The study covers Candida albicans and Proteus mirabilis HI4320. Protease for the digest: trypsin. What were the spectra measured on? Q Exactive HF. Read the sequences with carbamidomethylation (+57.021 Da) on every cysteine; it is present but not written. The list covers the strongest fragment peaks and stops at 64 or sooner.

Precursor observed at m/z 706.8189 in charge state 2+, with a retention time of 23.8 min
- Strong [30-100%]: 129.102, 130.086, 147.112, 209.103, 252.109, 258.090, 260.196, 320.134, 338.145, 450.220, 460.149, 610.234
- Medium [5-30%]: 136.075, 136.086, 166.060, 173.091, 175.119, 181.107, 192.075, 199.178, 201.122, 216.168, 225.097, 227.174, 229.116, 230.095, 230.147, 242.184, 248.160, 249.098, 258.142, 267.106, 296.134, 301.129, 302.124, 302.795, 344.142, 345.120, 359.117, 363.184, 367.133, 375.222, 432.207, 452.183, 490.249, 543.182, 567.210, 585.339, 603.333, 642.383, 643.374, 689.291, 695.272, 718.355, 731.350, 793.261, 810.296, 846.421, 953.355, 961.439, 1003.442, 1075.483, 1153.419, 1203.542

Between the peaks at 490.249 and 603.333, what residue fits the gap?
For a gap of 113.084, the match is leucine or isoleucine (L/I), with residue mass 113.084.

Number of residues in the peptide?
13 residues.

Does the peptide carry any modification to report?
Modifications to report: none.

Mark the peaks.
147.11 [y1]; 260.20 [y2]; 375.22 [y3]; 490.25 [y4]; 603.33 [y5]; 718.36 [y6]; 846.42 [y8]; 961.44 [y9]; 1075.48 [y10]; 338.15 [b3]; 452.18 [b4]; 567.21 [b5]; 695.27 [b7]; 810.30 [b8]; 1153.42 [b11]; 129.10 [y1-18]; 130.09 [y1-17]; 242.18 [y2-18]; 320.13 [b3-18]; 793.26 [b8-17]; 173.09 [a2]; 201.12 [int DI-28]; 229.12 [int DI]; 249.10 [int EH-18]; 252.11 [int HN]; 267.11 [int EH]; 344.14 [int DID]; 359.12 [int DGAD]; 367.13 [int HND]

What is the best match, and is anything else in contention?
AEHNDGADIDDLK
Assignment confidence: almost certain

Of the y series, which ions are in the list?
y1, y2, y3, y4, y5, y6, y8, y9 and y10.

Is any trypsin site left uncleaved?
Missed cleavages: none.

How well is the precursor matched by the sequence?
Calculation gives m/z 706.8181, hence an error of +1.2 ppm.

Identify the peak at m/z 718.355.
m/z: 718.355 | Ion: y6 | Description: the last 6 residues (DIDDLK), charge 1+